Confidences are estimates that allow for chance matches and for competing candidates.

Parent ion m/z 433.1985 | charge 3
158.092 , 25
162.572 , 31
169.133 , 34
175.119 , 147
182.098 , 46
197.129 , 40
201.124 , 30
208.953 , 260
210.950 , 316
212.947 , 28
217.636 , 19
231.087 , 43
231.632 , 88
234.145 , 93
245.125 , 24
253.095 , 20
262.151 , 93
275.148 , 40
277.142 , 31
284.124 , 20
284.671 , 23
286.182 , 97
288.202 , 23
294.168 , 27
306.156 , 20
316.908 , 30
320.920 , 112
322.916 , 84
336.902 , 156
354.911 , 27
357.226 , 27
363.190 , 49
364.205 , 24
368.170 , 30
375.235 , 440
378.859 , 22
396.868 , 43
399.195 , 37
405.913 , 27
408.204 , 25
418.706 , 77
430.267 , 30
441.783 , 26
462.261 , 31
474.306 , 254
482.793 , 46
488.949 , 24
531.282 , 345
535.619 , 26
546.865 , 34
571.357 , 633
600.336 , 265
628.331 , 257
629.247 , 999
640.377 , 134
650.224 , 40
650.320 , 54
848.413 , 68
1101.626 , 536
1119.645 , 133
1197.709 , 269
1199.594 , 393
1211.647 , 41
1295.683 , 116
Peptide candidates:
* HRS[+79.9663]VS[+79.9663]PVISR	confident
Modifications: phosphorylation on S3 and phosphorylation on S5 | Error: -0.3 ppm | Intensity explained: 30% | Backbone bonds with an ion: 7 of 9 | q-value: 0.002 | Order not fixed by the main ion series: H1-R2, V4-S5
Fragment ions: 571.36 = y5; 375.24 = y3; 474.31 = y4; 175.12 = y1; 640.38 = y6-98; 286.18 = y5^2; 262.15 = y2; 231.63 = b4-98^2; 363.19 = b3-98; 182.10 = b3-98^2; 231.09 = b3^2; 197.13 = internal PV; 169.13 = internal PV-28; 462.26 = b4-98; 277.14 = b2-17; 201.12 = internal IS; 294.17 = b2; 357.23 = y3-18; 158.09 = y1-17; 245.13 = y2-17

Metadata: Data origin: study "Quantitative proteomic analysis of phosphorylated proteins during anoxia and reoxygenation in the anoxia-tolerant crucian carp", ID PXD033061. Sampled organism(s): Carassius carassius. Recorded for this sample: material: brain; extract: phosphopeptides (TiO2 enrichment). The digestion used trypsin. The experiment used Q Exactive as its mass spectrometer.